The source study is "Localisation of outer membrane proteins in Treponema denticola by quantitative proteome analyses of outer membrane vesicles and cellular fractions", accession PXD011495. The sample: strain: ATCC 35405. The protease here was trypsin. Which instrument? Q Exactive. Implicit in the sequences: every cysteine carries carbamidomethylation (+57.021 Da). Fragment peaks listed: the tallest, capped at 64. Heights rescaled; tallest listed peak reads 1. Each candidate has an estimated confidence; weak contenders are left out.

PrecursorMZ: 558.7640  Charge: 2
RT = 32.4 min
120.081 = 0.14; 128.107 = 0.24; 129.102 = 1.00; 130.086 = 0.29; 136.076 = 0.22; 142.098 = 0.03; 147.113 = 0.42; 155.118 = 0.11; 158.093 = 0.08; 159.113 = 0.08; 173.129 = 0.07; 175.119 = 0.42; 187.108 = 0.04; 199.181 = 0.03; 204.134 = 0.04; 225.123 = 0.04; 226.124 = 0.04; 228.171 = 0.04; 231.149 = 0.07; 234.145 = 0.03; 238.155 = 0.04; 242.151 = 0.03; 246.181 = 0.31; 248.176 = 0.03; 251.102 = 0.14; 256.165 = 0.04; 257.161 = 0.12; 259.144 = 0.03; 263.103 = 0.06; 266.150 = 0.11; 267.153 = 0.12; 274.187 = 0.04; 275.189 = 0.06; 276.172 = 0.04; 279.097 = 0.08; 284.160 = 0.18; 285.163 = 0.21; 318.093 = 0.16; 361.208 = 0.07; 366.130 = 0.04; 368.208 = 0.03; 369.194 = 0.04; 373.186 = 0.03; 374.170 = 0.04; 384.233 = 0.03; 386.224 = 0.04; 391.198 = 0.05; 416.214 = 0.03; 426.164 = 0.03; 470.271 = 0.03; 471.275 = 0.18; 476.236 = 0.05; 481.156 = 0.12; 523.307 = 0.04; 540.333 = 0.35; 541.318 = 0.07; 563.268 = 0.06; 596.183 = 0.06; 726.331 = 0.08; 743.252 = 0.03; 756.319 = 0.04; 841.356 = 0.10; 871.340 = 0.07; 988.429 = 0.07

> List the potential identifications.
1) KFDYSDDVK [0.99]

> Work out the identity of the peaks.
120.081: imm F, 129.102: y1-H2O, 130.086: y1-NH3, 136.076: imm Y, 147.113: y1, 228.171: y2-H2O, 246.181: y2, 248.176: a2, 259.144: b2-NH3, 276.172: b2, 318.093: internal SDD, 361.208: y3, 366.130: internal DYS, 373.186: b3-H2O, 374.170: b3-NH3, 391.198: b3, 426.164: internal FDY, 476.236: y4, 481.156: internal DYSD, 563.268: y5, 726.331: y6, 756.319: b6, 841.356: y7, 871.340: b7, 988.429: y8

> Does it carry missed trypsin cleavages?
Yes, 1; the enzyme did not cut after K1.

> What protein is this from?
DNA-directed RNA polymerase subunit beta (rpoB, Q73JJ7), residues 366 to 374.

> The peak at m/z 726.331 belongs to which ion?
The peak at m/z 726.331 belongs to y6, i.e. the last 6 residues (YSDDVK), charge 1+.

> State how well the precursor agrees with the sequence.
Expected m/z 558.7640; deviation -0.1 ppm.